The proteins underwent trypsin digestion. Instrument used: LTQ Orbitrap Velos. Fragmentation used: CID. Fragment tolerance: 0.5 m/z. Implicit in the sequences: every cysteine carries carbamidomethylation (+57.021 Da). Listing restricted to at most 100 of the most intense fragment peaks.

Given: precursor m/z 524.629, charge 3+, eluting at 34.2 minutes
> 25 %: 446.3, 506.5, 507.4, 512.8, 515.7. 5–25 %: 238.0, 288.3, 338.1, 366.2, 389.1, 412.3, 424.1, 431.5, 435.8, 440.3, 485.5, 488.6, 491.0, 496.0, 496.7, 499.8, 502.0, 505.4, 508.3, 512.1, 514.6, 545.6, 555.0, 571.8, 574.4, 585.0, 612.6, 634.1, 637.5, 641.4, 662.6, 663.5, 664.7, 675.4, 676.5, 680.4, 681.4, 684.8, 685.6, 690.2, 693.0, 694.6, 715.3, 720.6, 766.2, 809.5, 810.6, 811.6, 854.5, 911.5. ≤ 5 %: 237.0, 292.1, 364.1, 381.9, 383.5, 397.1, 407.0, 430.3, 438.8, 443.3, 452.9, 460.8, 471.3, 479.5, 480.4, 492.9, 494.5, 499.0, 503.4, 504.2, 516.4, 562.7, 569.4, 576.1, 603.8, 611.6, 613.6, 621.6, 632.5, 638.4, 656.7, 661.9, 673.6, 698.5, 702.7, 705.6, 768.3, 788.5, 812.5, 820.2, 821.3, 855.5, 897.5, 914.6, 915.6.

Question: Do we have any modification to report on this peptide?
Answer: None.

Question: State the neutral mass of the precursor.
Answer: In daltons, 1570.865, from (m/z − 1.00728) × 3.

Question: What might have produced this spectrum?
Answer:
- AATSVPSAVITQGTIR | high

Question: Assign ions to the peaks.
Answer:
446.3,y4
491.0,b11-H2O^2+
675.4,y6
612.6,y12-H2O^2+
555.0,b12-H2O^2+
571.8,y11^2+
574.4,y5
715.3,y14^2+
440.3,b10-H2O^2+
634.1,b14-H2O^2+
676.5,y6 isotope
288.3,y2
788.5,y7
897.5,b10
430.3,b5